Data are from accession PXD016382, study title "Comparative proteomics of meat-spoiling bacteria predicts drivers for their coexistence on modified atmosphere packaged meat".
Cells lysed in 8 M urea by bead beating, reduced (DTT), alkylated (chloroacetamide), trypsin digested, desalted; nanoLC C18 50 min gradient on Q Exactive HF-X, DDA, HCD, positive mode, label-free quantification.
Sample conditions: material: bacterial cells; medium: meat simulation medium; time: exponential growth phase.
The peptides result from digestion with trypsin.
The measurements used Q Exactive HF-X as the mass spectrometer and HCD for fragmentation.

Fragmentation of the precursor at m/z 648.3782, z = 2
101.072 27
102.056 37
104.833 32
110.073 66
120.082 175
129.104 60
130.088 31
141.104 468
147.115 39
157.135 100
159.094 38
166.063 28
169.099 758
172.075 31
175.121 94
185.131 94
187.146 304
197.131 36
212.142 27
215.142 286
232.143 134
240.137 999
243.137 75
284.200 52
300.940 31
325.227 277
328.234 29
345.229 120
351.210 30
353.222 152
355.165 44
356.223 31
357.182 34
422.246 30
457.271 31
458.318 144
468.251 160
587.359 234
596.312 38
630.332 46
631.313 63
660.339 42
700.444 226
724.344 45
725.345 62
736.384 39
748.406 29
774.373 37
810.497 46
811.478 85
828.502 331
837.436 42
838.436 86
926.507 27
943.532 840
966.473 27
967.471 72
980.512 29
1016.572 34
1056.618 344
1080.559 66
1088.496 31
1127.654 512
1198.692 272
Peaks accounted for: {"y1": 175.121, "y2": 232.143, "y3": 345.229, "y4": 458.318, "y5": 587.359, "y6": 700.444, "y7": 828.502, "y8": 943.532, "y9": 1056.618, "y10": 1127.654, "y11": 1198.692, "b2": 169.099, "b3": 240.137, "b4": 353.222, "b5": 468.251, "b6": 596.312, "b8": 838.436, "y7-H2O": 810.497, "y7-NH3": 811.478, "y8-NH3": 926.507, "a2": 141.104, "a3": 212.142, "a4": 325.227, "internal-AI-CO": 157.135, "internal-AI": 185.131, "internal-LE-CO": 215.142, "internal-LE": 243.137, "internal-ILG": 284.200, "internal-LEI": 356.223, "internal-IDQ": 357.182, "immonium Q": 101.072, "immonium E": 102.056}
Shortlist:
1. PAAIDQLEILGR (prob. 99%)
Mods: none | Calculated mass: 1294.7245 Da | Error: +13.4 ppm | Cleavages seen: 11 of 11 | Precursor neutral mass: 1294.742 Da | Order taken from the database: none